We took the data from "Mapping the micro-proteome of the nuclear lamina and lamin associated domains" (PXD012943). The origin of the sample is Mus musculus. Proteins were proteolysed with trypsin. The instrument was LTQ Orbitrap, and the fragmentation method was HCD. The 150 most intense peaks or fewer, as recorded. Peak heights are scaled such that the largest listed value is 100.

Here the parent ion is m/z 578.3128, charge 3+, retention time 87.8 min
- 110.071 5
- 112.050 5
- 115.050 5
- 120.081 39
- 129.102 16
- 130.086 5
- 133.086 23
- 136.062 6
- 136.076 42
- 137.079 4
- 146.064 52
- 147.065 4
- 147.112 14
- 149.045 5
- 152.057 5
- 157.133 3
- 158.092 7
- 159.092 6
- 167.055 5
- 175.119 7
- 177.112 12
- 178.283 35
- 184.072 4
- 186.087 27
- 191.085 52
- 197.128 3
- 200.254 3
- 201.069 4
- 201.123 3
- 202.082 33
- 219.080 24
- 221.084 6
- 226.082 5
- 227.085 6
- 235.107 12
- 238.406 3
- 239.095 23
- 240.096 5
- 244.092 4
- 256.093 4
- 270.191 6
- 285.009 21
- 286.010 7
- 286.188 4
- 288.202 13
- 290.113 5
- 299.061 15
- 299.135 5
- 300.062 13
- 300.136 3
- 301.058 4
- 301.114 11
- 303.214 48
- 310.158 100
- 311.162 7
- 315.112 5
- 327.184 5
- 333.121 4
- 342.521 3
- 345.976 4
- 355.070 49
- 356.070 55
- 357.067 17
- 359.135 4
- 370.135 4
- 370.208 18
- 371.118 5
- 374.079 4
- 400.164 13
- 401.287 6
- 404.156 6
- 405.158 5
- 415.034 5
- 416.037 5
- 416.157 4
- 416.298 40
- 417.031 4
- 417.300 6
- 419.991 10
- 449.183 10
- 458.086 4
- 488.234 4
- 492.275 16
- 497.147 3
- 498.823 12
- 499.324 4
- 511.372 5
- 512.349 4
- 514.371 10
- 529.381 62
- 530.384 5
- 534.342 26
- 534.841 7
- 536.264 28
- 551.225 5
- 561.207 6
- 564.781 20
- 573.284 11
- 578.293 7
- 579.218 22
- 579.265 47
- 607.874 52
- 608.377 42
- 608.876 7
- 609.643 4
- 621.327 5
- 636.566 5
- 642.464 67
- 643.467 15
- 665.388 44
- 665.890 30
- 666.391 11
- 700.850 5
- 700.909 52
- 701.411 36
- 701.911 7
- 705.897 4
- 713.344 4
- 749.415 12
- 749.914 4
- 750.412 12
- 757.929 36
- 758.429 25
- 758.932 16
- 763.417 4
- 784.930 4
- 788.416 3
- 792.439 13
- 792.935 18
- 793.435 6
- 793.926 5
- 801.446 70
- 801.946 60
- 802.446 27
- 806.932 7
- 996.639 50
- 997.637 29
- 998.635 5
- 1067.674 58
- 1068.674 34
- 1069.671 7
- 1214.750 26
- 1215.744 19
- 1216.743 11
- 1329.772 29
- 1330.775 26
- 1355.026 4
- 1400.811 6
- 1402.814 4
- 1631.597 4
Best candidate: MSNADFAK(+226.08)LLLRK
ID confidence: very likely, 90%
Elemental formula: C77H129N21O20S2
Precursor error: +0.1 ppm
Explained intensity: 60%
Bonds covered: 12 of 12
Species: Mus musculus
Peak identities: 120.081 (F immonium), 129.102 (y1-H2O), 130.086 (y1-NH3), 147.112 (y1), 158.092 (internal NA-CO), 184.072 (internal SN-H2O), 186.087 (internal NA), 191.085 (a2), 201.069 (b2-H2O), 202.082 (internal SN), 219.080 (b2), 270.191 (internal LR), 286.188 (y2-NH3), 301.114 (internal NAD), 303.214 (y2), 315.112 (b3-H2O), 333.121 (b3), 404.156 (b4), 416.298 (y3), 417.300 (y3+i), 498.823 (y6^2), 499.324 (y6^2+i), 511.372 (y4-H2O), 529.381 (y4), 530.384 (y4+i), 534.342 (y7^2), 534.841 (y7^2+i), 573.284 (internal FAK(+226.08)), 607.874 (y8^2), 608.377 (y8^2+i), 608.876 (y8^2+2i), 642.464 (y5), 643.467 (y5+i), 665.388 (y9^2), 665.890 (y9^2+i), 666.391 (y9^2+2i), 700.909 (y10^2), 701.411 (y10^2+i), 701.911 (y10^2+2i), 749.415 (y11-NH3^2), 749.914 (y11-NH3^2+i), 757.929 (y11^2), 758.429 (y11^2+i), 758.932 (y11^2+2i), 792.439 (y12-H2O^2), 792.935 (y12-NH3^2), 793.435 (y12-NH3^2+i), 801.446 (y12^2), 801.946 (y12^2+i), 802.446 (y12^2+2i), 996.639 (y6), 997.637 (y6+i), 998.635 (y6+2i), 1067.674 (y7), 1068.674 (y7+i), 1069.671 (y7+2i), 1214.750 (y8), 1215.744 (y8+i), 1216.743 (y8+2i), 1329.772 (y9), 1330.775 (y9+i), 1400.811 (y10)